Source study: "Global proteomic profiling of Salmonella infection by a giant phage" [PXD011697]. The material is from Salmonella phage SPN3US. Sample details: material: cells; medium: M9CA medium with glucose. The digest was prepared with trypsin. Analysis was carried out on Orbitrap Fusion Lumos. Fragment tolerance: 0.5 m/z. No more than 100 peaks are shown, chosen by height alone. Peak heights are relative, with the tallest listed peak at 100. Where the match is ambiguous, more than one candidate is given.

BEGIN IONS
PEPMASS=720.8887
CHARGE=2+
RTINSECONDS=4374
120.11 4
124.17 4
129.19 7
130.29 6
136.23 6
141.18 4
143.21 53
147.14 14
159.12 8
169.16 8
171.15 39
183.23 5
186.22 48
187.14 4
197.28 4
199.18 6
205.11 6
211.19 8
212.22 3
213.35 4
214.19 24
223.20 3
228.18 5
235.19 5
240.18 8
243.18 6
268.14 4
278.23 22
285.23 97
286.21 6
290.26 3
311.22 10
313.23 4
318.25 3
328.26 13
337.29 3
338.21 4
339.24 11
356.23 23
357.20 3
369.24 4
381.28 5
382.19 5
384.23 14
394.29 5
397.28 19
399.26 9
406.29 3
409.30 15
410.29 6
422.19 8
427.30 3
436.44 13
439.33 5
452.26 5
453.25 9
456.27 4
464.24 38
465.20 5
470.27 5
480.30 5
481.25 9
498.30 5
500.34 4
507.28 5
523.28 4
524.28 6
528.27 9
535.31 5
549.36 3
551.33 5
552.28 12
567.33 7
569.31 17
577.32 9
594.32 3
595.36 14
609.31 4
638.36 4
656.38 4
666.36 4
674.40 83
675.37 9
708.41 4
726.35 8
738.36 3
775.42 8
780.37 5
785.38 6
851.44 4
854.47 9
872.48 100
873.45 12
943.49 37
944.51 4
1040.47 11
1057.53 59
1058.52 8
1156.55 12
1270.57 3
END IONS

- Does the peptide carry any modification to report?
  No, none to report.

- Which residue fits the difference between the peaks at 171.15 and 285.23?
  Gap: 114.08 | Match: asparagine (N) | Residue mass: 114.04

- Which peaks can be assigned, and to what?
  147.14 → y1
278.23 → y2
464.24 → y3
577.32 → y4
674.40 → y5
775.42 → y6
872.48 → y7
943.49 → y8
1057.53 → y9
1156.55 → y10
171.15 → b2
285.23 → b3
384.23 → b4
498.30 → b5
569.31 → b6
666.36 → b7
129.19 → y1-18
656.38 → y5-18
854.47 → y7-18
1040.47 → y9-17
268.14 → b3-17
480.30 → b5-18
481.25 → b5-17
551.33 → b6-18
552.28 → b6-17
143.21 → a2
356.23 → a4
470.27 → a5
638.36 → a7
159.12 → imm(W)
465.20 → y3 M+1
675.37 → y5 M+1
873.45 → y7 M+1
944.51 → y8 M+1
1058.52 → y9 M+1

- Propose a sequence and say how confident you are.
    GINVNAPTPLWMK: very strong, 99%

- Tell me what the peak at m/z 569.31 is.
  m/z 569.31 is labelled b6, which refers to the first 6 residues (GINVNA), charge 1+.

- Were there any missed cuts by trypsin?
  None were missed.

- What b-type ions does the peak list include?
  b2, b3, b4, b5, b6 and b7.